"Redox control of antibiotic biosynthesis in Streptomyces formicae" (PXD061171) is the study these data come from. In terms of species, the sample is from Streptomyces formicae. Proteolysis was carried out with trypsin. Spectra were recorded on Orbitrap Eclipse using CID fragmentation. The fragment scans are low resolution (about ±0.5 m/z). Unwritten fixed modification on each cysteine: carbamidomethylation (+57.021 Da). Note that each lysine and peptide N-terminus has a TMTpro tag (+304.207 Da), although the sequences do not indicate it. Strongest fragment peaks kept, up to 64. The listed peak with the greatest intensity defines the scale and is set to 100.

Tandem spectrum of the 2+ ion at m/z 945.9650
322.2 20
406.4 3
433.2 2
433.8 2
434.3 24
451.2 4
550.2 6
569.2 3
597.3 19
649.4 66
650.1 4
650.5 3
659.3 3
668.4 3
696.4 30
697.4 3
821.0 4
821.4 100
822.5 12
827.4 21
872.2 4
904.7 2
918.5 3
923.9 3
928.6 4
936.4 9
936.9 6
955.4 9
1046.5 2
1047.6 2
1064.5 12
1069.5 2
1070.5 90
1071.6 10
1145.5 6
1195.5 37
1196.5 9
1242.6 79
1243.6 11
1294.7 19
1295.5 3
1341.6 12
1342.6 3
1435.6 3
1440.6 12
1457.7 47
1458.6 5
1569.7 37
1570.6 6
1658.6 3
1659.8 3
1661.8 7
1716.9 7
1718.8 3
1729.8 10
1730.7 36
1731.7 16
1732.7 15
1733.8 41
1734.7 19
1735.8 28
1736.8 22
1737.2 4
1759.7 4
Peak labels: 322.2 = y2 +FR | 451.2 = y3 +E | 550.2 = y4 +V | 649.4 = y5 +V | 821.4 = y7 +GD | 936.4 = y8 +D | 1064.5 = y9 +Q | 1195.5 = y10 +M | 1294.7 = y11 +V | 1457.7 = y12 +Y | 434.3 = b1 +E | 597.3 = b2 +Y | 696.4 = b3 +V | 827.4 = b4 +M | 955.4 = b5 +Q | 1070.5 = b6 +D | 1242.6 = b8 +GD | 1341.6 = b9 +V | 1569.7 = b11 +VE | 1716.9 = b12 +F | 433.2 = y3-H2O | 918.5 = y8-H2O | 1046.5 = y9-H2O | 406.4 = a1 | 569.2 = a2 | 668.4 = a3 | 1440.6 = b10 or y12-NH3 | 936.9 = prec-H2O++ | 697.4 = b3 isotope | 822.5 = y7 isotope | 1071.6 = b6 isotope | 1196.5 = y10 isotope | 1243.6 = b8 isotope | 1295.5 = y11 isotope | 1342.6 = b9 isotope | 1458.6 = y12 isotope | 1570.6 = b11 isotope
Call: EYVMQDGDVVEFR
ID confidence: 99%
Other contenders: none found
Share of listed intensity explained: 75% | Cleavages seen: 11 of 12 | Source protein: Ribosome-binding ATPase YchF (ychF, A0A291QEH1) | Position in protein: 347-359 | Taxon: Streptomyces formicae | Order not shown by the fragments: G7-D8